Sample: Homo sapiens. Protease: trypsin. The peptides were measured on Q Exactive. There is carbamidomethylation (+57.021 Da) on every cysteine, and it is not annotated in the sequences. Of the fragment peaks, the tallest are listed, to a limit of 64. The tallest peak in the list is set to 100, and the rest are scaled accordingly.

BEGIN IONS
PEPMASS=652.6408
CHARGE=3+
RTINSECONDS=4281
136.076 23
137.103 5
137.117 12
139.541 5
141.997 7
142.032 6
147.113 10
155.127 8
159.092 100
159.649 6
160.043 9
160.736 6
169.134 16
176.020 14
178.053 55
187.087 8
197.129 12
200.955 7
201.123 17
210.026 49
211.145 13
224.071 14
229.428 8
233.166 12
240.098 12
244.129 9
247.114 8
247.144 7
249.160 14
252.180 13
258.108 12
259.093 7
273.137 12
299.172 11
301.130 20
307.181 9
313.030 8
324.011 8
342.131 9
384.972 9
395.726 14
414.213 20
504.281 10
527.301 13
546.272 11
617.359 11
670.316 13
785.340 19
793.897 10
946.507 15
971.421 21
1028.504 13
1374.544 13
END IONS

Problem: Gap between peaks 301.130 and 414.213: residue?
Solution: The observed gap, 113.083, agrees with the residue mass of leucine or isoleucine (L/I), 113.084.

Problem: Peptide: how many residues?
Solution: Peptide length = 15 residues.

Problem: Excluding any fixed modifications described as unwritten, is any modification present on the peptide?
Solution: Reportable modification: yes; a heavy SILAC label on K15.

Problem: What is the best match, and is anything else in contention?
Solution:
* HYLLSQGWWDEEQEK[+8.0142] | very high

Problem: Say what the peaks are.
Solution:
- imm. Y, 136.076
- y1-H2O, 137.117
- y1, 155.127
- imm. W, 159.092
- a2, 273.137
- b2, 301.130
- b3, 414.213
- b4, 527.301
- y5, 670.316
- y6, 785.340
- y7, 971.421

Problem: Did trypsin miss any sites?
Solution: No, none.

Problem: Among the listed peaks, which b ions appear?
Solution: b2, b3 and b4.

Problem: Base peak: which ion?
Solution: m/z 159.092 is assigned as imm. W, that is, the immonium ion of tryptophan.

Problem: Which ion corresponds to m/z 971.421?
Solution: The identity of the m/z 971.421 peak is y7: the last 7 residues (WDEEQEK), charge 1+.